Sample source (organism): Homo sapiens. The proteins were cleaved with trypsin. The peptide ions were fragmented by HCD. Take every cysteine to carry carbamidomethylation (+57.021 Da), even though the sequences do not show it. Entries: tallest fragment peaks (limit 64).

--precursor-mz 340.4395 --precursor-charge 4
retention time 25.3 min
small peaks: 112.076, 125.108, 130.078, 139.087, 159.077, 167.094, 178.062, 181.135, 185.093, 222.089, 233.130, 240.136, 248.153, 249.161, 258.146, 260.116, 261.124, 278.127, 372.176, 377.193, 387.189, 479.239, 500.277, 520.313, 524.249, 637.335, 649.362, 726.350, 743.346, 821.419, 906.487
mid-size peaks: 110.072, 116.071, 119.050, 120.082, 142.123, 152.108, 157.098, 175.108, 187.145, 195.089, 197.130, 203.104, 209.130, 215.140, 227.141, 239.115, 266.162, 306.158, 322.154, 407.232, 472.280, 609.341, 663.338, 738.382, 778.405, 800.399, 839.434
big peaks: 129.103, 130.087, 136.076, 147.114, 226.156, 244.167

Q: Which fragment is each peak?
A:
mz,ion
110.072,imm H
129.103,y1-18
130.087,y1-17
136.076,imm Y
147.114,y1
175.108,TT-28 internal
185.093,TT-18 internal
187.145,a2
197.130,b2-18
203.104,TT internal
215.140,b2
226.156,y2-18
227.141,y2-17
233.130,YP-28 internal
239.115,TH internal
240.136,KE-18 internal
244.167,y2
258.146,KE internal
261.124,YP internal
266.162,HK internal
372.176,EEL internal
387.189,KEE internal
407.232,y3
500.277,KEEL internal
520.313,y4
524.249,HKEE internal
649.362,y5
778.405,y6
821.419,b7-18
839.434,b7
906.487,y7

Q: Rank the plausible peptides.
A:
  LTTHKEELYPK: secure

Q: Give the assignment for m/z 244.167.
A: m/z 244.167 is labelled y2, which refers to the last 2 residues (PK), charge 1+.